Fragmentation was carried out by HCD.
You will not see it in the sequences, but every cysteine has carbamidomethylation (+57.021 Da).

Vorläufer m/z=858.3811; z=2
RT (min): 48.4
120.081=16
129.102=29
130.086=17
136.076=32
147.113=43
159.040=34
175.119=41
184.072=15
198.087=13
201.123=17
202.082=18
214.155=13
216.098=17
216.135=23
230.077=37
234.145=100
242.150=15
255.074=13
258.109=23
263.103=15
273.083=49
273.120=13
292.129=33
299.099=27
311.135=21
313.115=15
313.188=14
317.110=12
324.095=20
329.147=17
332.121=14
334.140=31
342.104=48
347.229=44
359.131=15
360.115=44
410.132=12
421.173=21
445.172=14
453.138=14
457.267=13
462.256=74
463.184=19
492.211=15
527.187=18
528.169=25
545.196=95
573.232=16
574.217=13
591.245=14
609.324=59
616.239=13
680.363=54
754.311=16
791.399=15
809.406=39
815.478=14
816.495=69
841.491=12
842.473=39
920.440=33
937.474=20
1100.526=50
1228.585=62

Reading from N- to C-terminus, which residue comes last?
Lysine [K].

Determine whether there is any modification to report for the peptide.
Yes (carbamylation on the N-terminus).

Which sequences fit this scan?
[Carbamyl]-DNSQGAYQEAFDISK
Probability: 0.99
Alternatives: n/a

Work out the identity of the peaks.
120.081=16 imm(F)
129.102=29 y1-H2O
130.086=17 y1-NH3
136.076=32 imm(Y)
147.113=43 y1
159.040=34 b1
175.119=41 ?
184.072=15 internal-NS-H2O
198.087=13 internal-SQ-H2O
201.123=17 internal-IS
202.082=18 internal-NS
214.155=13 ?
216.098=17 internal-SQ
216.135=23 y2-H2O
230.077=37 ?
234.145=100 y2
242.150=15 ?
255.074=13 b2-H2O
258.109=23 internal-QE
263.103=15 internal-FD
273.083=49 b2
273.120=13 internal-SQG
292.129=33 internal-YQ
299.099=27 ?
311.135=21 internal-QEA-H2O
313.115=15 ?
313.188=14 ?
317.110=12 ?
324.095=20 ?
329.147=17 internal-QEA
332.121=14 a3
334.140=31 internal-AFD
342.104=48 b3-H2O
347.229=44 y3
359.131=15 ?
360.115=44 b3
410.132=12 ?
421.173=21 internal-YQE
445.172=14 ?
453.138=14 ?
457.267=13 ?
462.256=74 y4
463.184=19 internal-EAFD
492.211=15 internal-AYQE
527.187=18 b5-H2O
528.169=25 b5-NH3
545.196=95 b5
573.232=16 ?
574.217=13 ?
591.245=14 ?
609.324=59 y5
616.239=13 b6
680.363=54 y6
754.311=16 ?
791.399=15 y7-H2O
809.406=39 y7
815.478=14 ?
816.495=69 ?
841.491=12 ?
842.473=39 ?
920.440=33 y8-NH3
937.474=20 ?
1100.526=50 y9
1228.585=62 y11

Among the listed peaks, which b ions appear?
b1, b2, b3, b5 and b6.

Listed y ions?
y1, y2, y3, y4, y5, y6, y7, y9 and y11.

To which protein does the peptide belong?
14-3-3 protein theta (YWHAQ, P27348), residues 143 to 157.

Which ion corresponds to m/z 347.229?
Assignment for m/z 347.229: y3, i.e. the last 3 residues (ISK), charge 1+.